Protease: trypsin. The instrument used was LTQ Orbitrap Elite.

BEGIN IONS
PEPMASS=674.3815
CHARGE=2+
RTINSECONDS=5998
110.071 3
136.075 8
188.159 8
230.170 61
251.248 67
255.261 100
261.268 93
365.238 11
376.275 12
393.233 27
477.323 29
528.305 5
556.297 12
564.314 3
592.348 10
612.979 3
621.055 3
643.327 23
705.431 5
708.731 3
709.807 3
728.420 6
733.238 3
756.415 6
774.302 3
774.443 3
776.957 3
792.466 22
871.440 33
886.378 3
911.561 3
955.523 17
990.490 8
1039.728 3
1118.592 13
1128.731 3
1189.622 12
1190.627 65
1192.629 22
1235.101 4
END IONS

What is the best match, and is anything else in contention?
* (tmt)-YYSIDTK(tmt): 0.99

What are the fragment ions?
136.075 (imm(Y)) | 230.170 (cleaved tag) | 365.238 (a1) | 376.275 (y1) | 393.233 (b1) | 477.323 (y2) | 528.305 (a2) | 556.297 (b2) | 592.348 (y3) | 643.327 (b3) | 705.431 (y4) | 728.420 (a4) | 756.415 (b4) | 792.466 (y5) | 871.440 (b5) | 955.523 (y6)